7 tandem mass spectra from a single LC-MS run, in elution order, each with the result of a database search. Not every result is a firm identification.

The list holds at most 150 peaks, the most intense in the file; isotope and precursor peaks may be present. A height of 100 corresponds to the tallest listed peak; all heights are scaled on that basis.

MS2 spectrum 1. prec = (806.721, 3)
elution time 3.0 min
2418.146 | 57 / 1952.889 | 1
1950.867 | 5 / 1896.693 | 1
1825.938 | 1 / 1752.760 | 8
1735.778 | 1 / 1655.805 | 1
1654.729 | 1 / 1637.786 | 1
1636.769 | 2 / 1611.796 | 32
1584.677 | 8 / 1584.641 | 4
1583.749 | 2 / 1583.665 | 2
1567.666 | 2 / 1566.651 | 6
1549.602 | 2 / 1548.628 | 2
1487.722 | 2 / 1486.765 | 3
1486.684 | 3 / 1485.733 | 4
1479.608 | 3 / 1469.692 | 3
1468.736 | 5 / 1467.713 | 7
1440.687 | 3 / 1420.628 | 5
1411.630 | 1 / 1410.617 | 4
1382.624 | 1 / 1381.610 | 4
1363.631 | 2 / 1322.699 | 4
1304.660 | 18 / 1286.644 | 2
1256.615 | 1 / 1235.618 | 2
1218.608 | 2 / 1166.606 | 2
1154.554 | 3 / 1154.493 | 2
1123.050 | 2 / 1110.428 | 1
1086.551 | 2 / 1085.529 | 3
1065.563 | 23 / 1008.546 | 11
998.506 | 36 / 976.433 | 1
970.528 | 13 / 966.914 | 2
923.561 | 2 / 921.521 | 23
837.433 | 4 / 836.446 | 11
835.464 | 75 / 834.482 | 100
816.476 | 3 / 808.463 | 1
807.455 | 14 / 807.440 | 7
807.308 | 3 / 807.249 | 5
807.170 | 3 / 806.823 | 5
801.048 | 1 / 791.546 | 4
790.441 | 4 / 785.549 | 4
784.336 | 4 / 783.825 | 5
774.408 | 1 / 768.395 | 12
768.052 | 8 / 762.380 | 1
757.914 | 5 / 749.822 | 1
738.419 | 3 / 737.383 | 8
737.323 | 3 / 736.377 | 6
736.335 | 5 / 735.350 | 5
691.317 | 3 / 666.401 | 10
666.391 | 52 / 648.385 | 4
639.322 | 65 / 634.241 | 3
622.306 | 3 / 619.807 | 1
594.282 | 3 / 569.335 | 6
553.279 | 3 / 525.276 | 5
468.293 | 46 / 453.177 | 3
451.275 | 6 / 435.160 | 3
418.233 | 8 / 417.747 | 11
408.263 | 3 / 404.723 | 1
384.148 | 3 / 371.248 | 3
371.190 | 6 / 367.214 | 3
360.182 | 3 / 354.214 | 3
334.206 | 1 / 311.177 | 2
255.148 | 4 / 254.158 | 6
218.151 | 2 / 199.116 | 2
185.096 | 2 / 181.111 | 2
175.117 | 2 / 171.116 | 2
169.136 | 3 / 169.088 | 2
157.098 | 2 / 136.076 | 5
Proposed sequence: RPSPSNPVYSS[Phospho]TGSSPAPTPPVR, highly likely; else RPSPSNPVYSST[Phospho]GSSPAPTPPVR, less likely
Formula: C101H161N30O37P; Calculated monoisotopic mass: 2417.1377 Da; Backbone bonds with an ion: 15 of 22; Measured neutral mass: 2417.141 Da
Fragment assignments for the first candidate: 136.076 -> Y immonium, 175.117 -> y1, 254.158 -> b2, 354.214 -> y3-NH3, 360.182 -> b7-NH3²⁺, 417.747 -> y8²⁺, 468.293 -> y4, 525.276 -> b5, 569.335 -> y5, 622.306 -> b6-NH3, 639.322 -> b6, 648.385 -> y6-H2O, 666.391 -> y6, 736.377 -> b7, 783.825 -> b15-H2O²⁺, 801.048 -> prec-NH3³⁺, 816.476 -> y8-H2O, 834.482 -> y8, 921.521 -> y9, 966.914 -> b19-H2O²⁺, 998.506 -> b9, 1008.546 -> y10, 1065.563 -> y11, 1085.529 -> b10, 1154.554 -> b11-H3PO4, 1166.606 -> y12, 1235.618 -> y13-H3PO4, 1410.617 -> b13, 1411.630 -> b13 13C, 1420.628 -> y14, 1479.608 -> b14-H2O, 1485.733 -> y15-H3PO4, 1486.684 -> b15-H3PO4, 1566.651 -> b15-H2O, 1567.666 -> b15-H2O 13C, 1583.749 -> b16-H3PO4, 1584.677 -> b15, 1752.760 -> b17, 1950.867 -> b19, 2418.146 -> prec

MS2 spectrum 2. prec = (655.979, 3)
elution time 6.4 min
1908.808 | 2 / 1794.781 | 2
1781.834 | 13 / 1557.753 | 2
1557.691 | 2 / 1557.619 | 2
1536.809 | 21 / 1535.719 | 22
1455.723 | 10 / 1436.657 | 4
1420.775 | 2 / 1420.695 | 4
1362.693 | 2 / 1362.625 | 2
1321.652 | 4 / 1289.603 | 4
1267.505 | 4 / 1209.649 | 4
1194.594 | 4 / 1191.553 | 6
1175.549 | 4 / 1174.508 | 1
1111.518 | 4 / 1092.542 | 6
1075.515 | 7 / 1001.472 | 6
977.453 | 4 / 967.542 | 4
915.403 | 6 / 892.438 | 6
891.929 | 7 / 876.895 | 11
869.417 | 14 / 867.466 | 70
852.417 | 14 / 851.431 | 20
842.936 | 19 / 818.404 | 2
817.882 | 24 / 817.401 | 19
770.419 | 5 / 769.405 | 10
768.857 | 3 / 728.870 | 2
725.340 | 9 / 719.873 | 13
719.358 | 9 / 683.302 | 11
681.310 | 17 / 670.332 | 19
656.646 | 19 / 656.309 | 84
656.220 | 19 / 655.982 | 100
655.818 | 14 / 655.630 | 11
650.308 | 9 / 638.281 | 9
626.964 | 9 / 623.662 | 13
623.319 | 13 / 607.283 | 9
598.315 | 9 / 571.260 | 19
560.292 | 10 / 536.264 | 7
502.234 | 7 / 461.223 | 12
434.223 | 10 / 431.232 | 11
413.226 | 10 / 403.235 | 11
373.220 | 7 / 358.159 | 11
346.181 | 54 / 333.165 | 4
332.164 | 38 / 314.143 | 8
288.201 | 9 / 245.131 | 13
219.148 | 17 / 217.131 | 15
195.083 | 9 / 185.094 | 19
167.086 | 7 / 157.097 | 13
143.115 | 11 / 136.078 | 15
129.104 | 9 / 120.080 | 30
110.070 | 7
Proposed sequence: SPFVSNGSRS[Phospho]PPLVDGNR, about even; else SPFVS[Phospho]NGSRSPPLVDGNR, less likely; else SPFVSNGS[Phospho]RSPPLVDGNR, less likely
Measured neutral mass: 1964.915 Da
Fragment assignments for the first candidate: 120.080 -> F immonium, 157.097 -> a2, 185.094 -> b2, 245.131 -> internal-PF, 332.164 -> b3, 333.165 -> b3 13C, 346.181 -> y3, 403.235 -> a4, 413.226 -> b4-H2O, 431.232 -> b4, 560.292 -> y5, 623.319 -> prec-H3PO4³⁺, 638.281 -> b12-H2O²⁺, 650.308 -> prec-NH3³⁺, 655.982 -> prec³⁺, 719.358 -> y14-H3PO4²⁺, 770.419 -> y7, 817.882 -> y15²⁺, 867.466 -> y8, 1001.472 -> b10-H3PO4, 1535.719 -> y14, 1536.809 -> y15-H3PO4, 1781.834 -> y16

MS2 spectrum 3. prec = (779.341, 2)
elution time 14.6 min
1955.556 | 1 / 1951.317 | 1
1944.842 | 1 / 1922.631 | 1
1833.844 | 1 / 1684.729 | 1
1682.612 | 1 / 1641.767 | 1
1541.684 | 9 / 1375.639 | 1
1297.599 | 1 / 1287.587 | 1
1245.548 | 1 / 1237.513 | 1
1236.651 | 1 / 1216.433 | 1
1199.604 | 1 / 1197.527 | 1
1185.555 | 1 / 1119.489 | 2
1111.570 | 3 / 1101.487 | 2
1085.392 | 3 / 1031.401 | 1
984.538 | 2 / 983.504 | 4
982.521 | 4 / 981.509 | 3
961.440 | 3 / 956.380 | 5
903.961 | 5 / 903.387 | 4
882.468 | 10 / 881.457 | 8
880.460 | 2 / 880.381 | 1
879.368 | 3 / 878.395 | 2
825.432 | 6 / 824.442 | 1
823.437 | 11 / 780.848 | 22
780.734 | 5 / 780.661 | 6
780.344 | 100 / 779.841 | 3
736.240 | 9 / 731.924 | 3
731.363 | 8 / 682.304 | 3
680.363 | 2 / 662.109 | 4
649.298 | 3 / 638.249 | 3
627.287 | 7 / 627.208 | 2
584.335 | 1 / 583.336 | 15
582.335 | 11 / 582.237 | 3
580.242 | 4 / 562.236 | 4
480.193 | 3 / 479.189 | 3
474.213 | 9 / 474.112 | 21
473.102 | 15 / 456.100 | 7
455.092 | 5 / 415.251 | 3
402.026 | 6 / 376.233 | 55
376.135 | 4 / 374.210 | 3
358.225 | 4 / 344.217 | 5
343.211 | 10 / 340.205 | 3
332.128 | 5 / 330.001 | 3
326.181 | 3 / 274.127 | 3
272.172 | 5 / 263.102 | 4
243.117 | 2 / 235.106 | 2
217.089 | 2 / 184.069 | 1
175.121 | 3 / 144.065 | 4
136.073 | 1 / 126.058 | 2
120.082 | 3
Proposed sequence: FDS[Phospho]FTGPGSPAAPAR, almost certain
Formula: C66H97N18O24P; Calculated monoisotopic mass: 1556.6661 Da; Backbone bonds with an ion: 7 of 14; Measured neutral mass: 1556.667 Da
Fragment assignments: 120.082 -> F immonium, 175.121 -> y1, 235.106 -> a2, 263.102 -> b2, 326.181 -> y3-NH3, 332.128 -> b3-H3PO4, 343.211 -> y3, 344.217 -> y3 13C, 479.189 -> b4-H3PO4, 580.242 -> b5-H3PO4, 582.335 -> y6, 823.437 -> y9, 824.442 -> y9 13C, 880.460 -> y10, 981.509 -> y11

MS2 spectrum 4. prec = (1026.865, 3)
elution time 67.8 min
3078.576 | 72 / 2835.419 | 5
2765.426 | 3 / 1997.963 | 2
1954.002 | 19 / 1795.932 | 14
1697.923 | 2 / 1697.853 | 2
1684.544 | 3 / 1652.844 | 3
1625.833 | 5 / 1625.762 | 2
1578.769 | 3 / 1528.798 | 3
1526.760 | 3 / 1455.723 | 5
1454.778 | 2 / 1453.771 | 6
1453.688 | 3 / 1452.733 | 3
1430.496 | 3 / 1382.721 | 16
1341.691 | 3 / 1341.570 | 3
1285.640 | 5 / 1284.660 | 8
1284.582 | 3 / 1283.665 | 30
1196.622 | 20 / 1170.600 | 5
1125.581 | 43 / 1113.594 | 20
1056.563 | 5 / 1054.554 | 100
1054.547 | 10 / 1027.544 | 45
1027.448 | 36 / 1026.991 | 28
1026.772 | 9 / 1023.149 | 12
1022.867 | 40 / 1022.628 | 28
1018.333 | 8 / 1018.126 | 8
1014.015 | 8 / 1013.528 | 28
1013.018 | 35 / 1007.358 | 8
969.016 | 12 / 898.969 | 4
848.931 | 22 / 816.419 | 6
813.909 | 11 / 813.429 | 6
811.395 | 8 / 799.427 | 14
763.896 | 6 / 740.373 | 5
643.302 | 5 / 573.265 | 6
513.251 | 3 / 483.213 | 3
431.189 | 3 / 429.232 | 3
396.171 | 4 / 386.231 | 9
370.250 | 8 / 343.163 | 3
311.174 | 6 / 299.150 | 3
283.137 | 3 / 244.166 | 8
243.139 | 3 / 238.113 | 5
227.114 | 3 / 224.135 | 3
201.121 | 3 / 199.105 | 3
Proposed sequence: RSVDDLITNVGGGGGGAVAVSAAPAASAAAEAAPK, highly likely
Formula: C129H216N40O47; Calculated monoisotopic mass: 3077.5742 Da; Backbone bonds with an ion: 14 of 34; Measured neutral mass: 3077.573 Da
Fragment assignments: 227.114 -> b2-NH3, 244.166 -> y2, 311.174 -> internal-AAPA, 343.163 -> internal-AAAE, 573.265 -> b5, 763.896 -> b17²⁺, 799.427 -> b7, 813.429 -> b18²⁺, 848.931 -> b19²⁺, 1013.018 -> b23²⁺, 1013.528 -> b23²⁺ 13C, 1054.554 -> y12, 1113.594 -> b10, 1125.581 -> y13, 1170.600 -> b11, 1196.622 -> y14, 1283.665 -> y15, 1284.660 -> y15 13C, 1341.691 -> b14, 1382.721 -> y16, 1452.733 -> y34-H2O²⁺, 1453.771 -> y17, 1454.778 -> y17 13C, 1455.723 -> b16, 1526.760 -> b17, 1625.833 -> b18, 1795.932 -> b20, 1954.002 -> b22, 2835.419 -> b33, 3078.576 -> prec

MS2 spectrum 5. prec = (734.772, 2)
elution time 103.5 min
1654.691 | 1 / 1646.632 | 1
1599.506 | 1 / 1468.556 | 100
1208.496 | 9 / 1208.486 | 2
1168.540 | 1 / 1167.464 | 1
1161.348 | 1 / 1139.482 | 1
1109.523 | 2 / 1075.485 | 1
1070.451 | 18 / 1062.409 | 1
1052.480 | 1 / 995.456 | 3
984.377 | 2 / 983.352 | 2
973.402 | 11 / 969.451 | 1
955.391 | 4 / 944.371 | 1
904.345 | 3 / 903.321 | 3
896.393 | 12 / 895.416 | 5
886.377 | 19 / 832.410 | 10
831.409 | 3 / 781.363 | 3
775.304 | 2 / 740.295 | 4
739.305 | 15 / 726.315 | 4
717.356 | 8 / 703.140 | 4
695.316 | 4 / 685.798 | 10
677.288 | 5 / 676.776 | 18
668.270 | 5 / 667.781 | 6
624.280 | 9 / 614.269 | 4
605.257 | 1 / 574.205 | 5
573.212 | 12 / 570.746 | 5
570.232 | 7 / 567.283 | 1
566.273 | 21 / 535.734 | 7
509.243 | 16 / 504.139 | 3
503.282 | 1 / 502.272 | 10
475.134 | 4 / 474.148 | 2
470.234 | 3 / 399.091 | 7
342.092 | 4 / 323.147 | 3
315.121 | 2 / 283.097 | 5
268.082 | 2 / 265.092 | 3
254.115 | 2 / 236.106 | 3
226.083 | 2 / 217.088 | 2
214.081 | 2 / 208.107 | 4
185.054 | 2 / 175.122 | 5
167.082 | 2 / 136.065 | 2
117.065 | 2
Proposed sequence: GSSS[Phospho]PSFDDGNYR, more likely than not; else GSS[Phospho]SPSFDDGNYR, less likely; else GS[Phospho]SSPSFDDGNYR, less likely
Measured neutral mass: 1467.529 Da
Fragment assignments for the first candidate: 117.065 -> a2, 175.122 -> y1, 214.081 -> b3-H2O, 399.091 -> b4, 509.243 -> y4, 535.734 -> y9²⁺, 570.232 -> y10-H3PO4²⁺, 624.280 -> y5, 685.798 -> prec-H3PO4²⁺, 739.305 -> y6, 886.377 -> y7, 955.391 -> y8-H2O, 973.402 -> y8, 1070.451 -> y9, 1139.482 -> y10-H3PO4

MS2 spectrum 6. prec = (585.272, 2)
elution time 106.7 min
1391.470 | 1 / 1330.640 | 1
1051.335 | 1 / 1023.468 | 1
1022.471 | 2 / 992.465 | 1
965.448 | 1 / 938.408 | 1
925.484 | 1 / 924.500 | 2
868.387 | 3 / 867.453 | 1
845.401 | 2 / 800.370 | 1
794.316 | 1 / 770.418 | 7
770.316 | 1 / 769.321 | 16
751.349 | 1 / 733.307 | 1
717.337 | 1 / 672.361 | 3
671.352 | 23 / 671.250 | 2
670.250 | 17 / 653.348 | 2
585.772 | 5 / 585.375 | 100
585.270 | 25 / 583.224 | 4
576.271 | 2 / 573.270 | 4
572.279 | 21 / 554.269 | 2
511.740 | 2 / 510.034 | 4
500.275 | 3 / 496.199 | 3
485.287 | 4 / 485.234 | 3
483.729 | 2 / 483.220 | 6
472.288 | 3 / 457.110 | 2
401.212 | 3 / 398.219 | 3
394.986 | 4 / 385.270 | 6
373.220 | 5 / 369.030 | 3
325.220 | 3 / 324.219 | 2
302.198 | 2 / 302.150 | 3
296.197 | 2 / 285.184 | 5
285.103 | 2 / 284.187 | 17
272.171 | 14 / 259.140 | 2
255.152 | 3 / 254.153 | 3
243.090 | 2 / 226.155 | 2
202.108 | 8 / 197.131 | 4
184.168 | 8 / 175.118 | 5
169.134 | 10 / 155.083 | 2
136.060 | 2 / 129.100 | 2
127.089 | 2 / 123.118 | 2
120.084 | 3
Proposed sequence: FGPVVSSGS[Phospho]PR, almost certain
Formula: C48H77N14O18P; Calculated monoisotopic mass: 1168.5278 Da; Backbone bonds with an ion: 9 of 10; Measured neutral mass: 1168.529 Da
Fragment assignments: 155.083 -> internal-GP, 175.118 -> y1, 272.171 -> y2, 296.197 -> internal-PVV, 302.150 -> b3, 373.220 -> a4, 398.219 -> y4-H3PO4, 401.212 -> b4, 483.220 -> y9²⁺, 496.199 -> y4, 511.740 -> y10²⁺, 572.279 -> y6-H3PO4, 576.271 -> prec-H2O²⁺, 583.224 -> y5, 585.270 -> prec²⁺, 585.772 -> prec²⁺ 13C, 670.250 -> y6, 671.250 -> y6 13C, 671.352 -> y7-H3PO4, 672.361 -> y7-H3PO4 13C, 769.321 -> y7, 770.418 -> y8-H3PO4, 867.453 -> y9-H3PO4, 868.387 -> y8, 924.500 -> y10-H3PO4, 965.448 -> y9, 1022.471 -> y10, 1023.468 -> y10 13C

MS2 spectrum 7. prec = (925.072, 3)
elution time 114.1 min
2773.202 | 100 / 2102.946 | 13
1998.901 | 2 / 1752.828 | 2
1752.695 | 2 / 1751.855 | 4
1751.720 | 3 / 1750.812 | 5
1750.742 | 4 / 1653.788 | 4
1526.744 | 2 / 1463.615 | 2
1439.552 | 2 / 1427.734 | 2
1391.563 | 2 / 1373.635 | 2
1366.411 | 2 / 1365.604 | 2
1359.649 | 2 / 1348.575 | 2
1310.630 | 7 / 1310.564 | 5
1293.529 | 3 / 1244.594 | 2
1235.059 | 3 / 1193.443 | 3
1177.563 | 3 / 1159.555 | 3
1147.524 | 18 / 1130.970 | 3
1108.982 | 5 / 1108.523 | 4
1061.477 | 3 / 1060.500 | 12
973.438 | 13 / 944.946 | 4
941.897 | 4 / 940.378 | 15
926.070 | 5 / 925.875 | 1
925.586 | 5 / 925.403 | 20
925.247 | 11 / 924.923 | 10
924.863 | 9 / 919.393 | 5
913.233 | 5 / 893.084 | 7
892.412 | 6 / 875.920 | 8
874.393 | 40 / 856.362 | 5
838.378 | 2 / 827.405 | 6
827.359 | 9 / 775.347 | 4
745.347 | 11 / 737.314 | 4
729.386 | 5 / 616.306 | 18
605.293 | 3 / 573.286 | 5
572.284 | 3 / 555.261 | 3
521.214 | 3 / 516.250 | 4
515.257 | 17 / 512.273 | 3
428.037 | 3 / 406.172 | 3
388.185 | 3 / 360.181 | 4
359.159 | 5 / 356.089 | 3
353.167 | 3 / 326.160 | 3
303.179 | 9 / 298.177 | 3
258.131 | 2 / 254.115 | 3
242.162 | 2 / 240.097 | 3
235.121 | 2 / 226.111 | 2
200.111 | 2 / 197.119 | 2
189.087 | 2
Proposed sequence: TSS[Phospho]TTLSQHPQSQYSSVEETPDGAR, more likely than not; else TSST[Phospho]TLSQHPQSQYSSVEETPDGAR, less likely; else T[Phospho]SSTTLSQHPQSQYSSVEETPDGAR, less likely; else TS[Phospho]STTLSQHPQSQYSSVEETPDGAR, less likely
Measured neutral mass: 2772.194 Da
Fragment assignments for the first candidate: 189.087 -> b2, 258.131 -> y5²⁺, 303.179 -> y3, 356.089 -> b3, 359.159 -> b4-H3PO4, 515.257 -> y5, 573.286 -> b6-H3PO4, 616.306 -> y6, 745.347 -> y7, 827.359 -> y15²⁺, 874.393 -> y8, 892.412 -> prec-H3PO4³⁺, 919.393 -> prec-NH3³⁺, 941.897 -> b17-NH3²⁺, 1060.500 -> y10, 1108.523 -> y20²⁺, 1147.524 -> y11, 1310.564 -> y12, 1463.615 -> b13, 1750.812 -> y16, 1998.901 -> y18-NH3, 2102.946 -> y19, 2773.202 -> prec

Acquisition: Sample conditions: organism: Physcomitrella patens. Protease: trypsin. MS/MS acquired on TripleTOF 5600.